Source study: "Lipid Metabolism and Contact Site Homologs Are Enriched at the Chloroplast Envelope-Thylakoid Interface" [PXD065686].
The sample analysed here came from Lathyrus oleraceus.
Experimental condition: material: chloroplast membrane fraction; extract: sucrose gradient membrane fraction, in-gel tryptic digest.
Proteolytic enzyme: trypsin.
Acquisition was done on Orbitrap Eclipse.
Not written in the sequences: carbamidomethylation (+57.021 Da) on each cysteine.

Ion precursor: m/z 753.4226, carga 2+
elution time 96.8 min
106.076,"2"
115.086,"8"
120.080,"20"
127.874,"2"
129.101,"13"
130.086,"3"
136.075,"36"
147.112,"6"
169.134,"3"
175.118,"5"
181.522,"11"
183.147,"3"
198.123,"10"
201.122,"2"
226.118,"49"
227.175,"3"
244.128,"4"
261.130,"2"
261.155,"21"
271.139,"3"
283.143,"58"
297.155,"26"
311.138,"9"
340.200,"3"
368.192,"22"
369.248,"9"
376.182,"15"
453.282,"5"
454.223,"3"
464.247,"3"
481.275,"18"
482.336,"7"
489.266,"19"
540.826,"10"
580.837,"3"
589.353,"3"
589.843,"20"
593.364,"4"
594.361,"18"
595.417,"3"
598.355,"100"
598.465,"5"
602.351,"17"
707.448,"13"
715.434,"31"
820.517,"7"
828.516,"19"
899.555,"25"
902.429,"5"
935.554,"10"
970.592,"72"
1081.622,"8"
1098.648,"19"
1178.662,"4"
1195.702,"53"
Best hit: YFPQAAILLLDNK [0.99]
PTMs: none; Elemental formula: C72H112N16O19; Monoisotopic mass: 1504.8290 Da; Bond coverage: 11 of 12; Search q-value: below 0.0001; Protein: MPN domain-containing protein (KIW84_020152, A0A9D4Y6M4); Protein's organism: Pisum sativum; Observed mass: 1504.831 Da; Order not shown by the fragments: Y1-F2
Matched peaks:
147.11  y1 +K
261.16  y2 +N
376.18  y3 +D
489.27  y4 +L
602.35  y5 +L
715.43  y6 +L
828.52  y7 +I
899.56  y8 +A
970.59  y9 +A
1098.65  y10 +Q
1195.70  y11 +P
598.36  y11^2
311.14  b2 +YF
129.10  y1-18
130.09  y1-17
244.13  y2-17
1081.62  y10-17
540.83  y10-18^2
589.35  y11-18^2
589.84  y11-17^2
283.14  a2
198.12  internal-PQ-28
226.12  internal-PQ
227.18  internal-IL
271.14  internal-QAA
297.16  internal-PQA
368.19  internal-PQAA
369.25  internal-AAIL
481.28  internal-PQAAI
594.36  internal-PQAAIL
120.08  F immonium
136.08  Y immonium